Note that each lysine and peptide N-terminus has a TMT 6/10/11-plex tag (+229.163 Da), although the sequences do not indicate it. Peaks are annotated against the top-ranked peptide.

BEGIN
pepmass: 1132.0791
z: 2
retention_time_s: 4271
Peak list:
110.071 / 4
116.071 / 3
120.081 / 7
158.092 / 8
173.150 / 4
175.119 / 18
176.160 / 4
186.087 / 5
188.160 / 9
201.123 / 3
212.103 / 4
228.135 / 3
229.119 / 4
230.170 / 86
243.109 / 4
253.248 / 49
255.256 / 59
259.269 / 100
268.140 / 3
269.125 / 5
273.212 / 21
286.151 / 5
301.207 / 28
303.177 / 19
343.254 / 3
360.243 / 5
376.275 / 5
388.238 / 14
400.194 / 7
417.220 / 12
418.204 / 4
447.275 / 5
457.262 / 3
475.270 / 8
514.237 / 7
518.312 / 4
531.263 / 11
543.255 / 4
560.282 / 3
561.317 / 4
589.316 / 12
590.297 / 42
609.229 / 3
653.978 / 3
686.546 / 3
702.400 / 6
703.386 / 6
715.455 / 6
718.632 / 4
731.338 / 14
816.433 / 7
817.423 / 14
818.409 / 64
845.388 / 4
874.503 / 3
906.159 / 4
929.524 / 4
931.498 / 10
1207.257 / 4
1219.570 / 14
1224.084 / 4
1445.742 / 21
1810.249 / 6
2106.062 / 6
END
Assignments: 175.119 = y1 +R, 303.177 = y2 +Q, 417.220 = y3 +N, 531.263 = y4 +N, 731.338 = y6 +AE, 845.388 = y7 +N, 1219.570 = y11, 1445.742 = y13 +LL, 301.207 = b1 +A, 388.238 = b2 +S, 475.270 = b3 +S, 590.297 = b4 +N[Deamidated], 703.386 = b5 +L, 818.409 = b6 +D, 931.498 = b7 +L, 158.092 = y1-NH3, 286.151 = y2-NH3, 400.194 = y3-NH3, 514.237 = y4-NH3, 457.262 = b3-H2O, 273.212 = a1, 360.243 = a2, 447.275 = a3, 186.087 = int(NA), 201.123 = int(N[Deamidated]L-CO), 228.135 = int(IN), 229.119 = int(N[Deamidated]L), 243.109 = int(NQ), 120.081 = imm F, 230.170 = whole tag
Candidates, best first:
  ASSN[Deamidated]LDLLGFGINAENNQR | 0.98
Modifications: deamidation on N4; Formula: C93[13C]4H156N27[15N]O34; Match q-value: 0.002; Neutral mass: 2262.144 Da

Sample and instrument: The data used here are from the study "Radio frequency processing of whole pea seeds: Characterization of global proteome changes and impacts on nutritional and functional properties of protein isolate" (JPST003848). Biological source: Lathyrus oleraceus subsp. oleraceus. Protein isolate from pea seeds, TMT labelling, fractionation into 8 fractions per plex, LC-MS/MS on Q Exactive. Conditions of this sample: material: seed protein isolate. Peptides were generated by digestion with trypsin. Spectra from Q Exactive.